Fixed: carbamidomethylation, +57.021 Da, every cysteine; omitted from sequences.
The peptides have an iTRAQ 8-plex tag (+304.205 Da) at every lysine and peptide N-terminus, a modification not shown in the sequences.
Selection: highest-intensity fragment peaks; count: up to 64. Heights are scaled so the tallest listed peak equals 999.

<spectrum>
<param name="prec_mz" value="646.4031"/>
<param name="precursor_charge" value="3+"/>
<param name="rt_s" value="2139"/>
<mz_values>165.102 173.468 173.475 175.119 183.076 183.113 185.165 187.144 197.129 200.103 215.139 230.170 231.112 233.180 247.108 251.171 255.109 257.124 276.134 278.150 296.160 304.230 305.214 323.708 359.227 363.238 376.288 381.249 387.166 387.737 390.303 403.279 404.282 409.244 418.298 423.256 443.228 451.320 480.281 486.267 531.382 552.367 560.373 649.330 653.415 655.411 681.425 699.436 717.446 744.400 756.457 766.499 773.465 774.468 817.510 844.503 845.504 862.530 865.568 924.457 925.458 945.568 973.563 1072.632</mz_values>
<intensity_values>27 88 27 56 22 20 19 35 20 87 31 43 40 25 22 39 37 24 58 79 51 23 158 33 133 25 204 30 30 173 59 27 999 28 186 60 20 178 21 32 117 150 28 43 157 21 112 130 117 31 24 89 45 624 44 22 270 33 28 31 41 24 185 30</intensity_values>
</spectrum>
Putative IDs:
1. IIDAGAQVVLTTK: firm
Mods: only the fixed ones
Chemical formula: C73[13C]14H153N21[15N]2O25
Monoisotopic mass: 1936.1818 Da
Cleavages seen: 11 of 12
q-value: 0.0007
Observed mass: 1936.187 Da
Order not shown by the fragments: D3-A4
Peak annotations: 451.320 y1; 552.367 y2; 653.415 y3; 766.499 y4; 865.568 y5; 418.298 b1; 531.382 b2; 717.446 b4; 774.468 b5; 845.504 b6; 973.563 b7; 1072.632 b8; 699.436 b4-18; 756.457 b5-18; 390.303 a1; 817.510 a6; 945.568 a7; 187.144 int. LT-28; 197.129 int. LT-18; 200.103 int. AQ; 215.139 int. LT; 257.124 int. GAQ; 305.214 whole tag

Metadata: Taxon: Saccharomyces cerevisiae. The protein sample was treated with trypsin for digestion. The spectra were recorded with HCD fragmentation.